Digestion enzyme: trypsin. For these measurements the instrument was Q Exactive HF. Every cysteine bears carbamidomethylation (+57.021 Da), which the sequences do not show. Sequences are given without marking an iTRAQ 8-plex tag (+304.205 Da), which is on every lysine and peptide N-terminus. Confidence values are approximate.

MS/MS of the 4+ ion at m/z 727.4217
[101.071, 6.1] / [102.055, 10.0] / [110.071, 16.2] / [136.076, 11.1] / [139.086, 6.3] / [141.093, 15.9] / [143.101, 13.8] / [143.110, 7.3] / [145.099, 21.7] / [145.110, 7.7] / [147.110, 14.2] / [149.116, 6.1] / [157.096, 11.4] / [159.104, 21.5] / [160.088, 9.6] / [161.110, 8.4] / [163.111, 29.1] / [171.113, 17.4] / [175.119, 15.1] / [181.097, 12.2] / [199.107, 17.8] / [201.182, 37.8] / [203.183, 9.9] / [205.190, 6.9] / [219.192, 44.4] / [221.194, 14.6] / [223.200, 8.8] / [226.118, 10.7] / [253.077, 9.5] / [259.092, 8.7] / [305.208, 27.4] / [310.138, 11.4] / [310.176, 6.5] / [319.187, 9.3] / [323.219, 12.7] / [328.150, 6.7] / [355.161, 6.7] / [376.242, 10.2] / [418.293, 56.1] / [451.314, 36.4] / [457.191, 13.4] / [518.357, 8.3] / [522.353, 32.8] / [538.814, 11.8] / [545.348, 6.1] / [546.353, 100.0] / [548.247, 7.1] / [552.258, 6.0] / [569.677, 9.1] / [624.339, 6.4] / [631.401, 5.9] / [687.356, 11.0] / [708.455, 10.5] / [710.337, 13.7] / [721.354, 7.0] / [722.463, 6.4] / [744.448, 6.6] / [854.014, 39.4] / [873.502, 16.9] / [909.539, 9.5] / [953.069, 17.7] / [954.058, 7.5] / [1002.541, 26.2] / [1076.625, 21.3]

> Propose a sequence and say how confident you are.
  LQPTEEPTPTKPQESIAK: 0.99

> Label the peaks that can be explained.
b2 at 546.353, b1 at 418.293, y10 2+ at 854.014, y1 at 451.314, y2 at 522.353, b6 at 1002.541, y7 at 1076.625, y12 2+ at 953.069, b5 at 873.502, internal PTEE at 457.191, y7 2+ at 538.814, internal PTE-H2O at 310.138, immonium E at 102.055, y10 3+ at 569.677, a2 at 518.357, internal PQE at 355.161, internal PTE at 328.150, b4 at 744.448, y4 at 722.463, immonium Q at 101.071, internal PTK at 631.401

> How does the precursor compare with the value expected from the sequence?
With a calculated m/z of 727.4205, the error comes to +1.7 ppm.

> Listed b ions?
b1, b2, b4, b5 and b6.